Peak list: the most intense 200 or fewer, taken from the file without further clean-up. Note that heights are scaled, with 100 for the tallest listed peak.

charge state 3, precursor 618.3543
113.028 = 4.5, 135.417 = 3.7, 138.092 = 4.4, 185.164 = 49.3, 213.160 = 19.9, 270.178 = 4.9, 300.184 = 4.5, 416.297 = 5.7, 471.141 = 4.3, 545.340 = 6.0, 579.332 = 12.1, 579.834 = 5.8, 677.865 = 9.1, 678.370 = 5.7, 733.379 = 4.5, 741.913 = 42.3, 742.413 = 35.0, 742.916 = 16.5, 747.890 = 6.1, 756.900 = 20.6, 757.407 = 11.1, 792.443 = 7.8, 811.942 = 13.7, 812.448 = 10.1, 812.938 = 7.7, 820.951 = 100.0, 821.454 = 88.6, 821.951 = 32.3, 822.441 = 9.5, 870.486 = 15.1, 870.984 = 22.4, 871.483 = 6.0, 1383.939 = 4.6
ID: LVGTPLDREVIDELRK
Match confidence: probable, 90%
Elemental formula: C81H141N23O26; Calculated monoisotopic mass: 1852.0418 Da; Precursor mass error: -0.4 ppm; Share of listed intensity explained: 83%; Source protein: Glycerol-3-phosphate dehydrogenase (CPZ25_000510, A0A4V1GLH9); Residues: 29-44; Observed mass: 1852.041 Da; Order not shown by the fragments: P5-D7, R8-D12, L14-K16
Fragment annotation: 185.164 a2, 213.160 b2, 270.178 b3, 416.297 y3, 545.340 y4, 579.332 y9^2, 579.834 y9^2 isotope, 741.913 y12^2, 742.413 y12^2 isotope, 742.916 y12^2 2nd isotope, 792.443 y13^2, 811.942 y14-H2O^2, 812.448 y14-H2O^2 isotope, 820.951 y14^2, 821.454 y14^2 isotope, 821.951 y14^2 2nd isotope, 870.486 y15^2, 870.984 y15^2 isotope, 871.483 y15^2 2nd isotope

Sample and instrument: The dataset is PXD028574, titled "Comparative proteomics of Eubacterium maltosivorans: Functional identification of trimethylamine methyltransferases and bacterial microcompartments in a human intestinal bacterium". The sample comes from Eubacterium maltosivorans. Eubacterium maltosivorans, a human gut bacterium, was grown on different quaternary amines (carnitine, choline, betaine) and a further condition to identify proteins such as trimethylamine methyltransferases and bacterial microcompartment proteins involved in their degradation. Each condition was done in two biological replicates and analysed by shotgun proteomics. Sample conditions: material: cells; medium: basal medium with 2.5 g/L peptone and 2.5 g/L yeast extract; treatment: carnitine; dose: 20 mM; time: late exponential phase. Peptides were produced with trypsin as the protease. Acquisition: HCD on Orbitrap Exploris 480.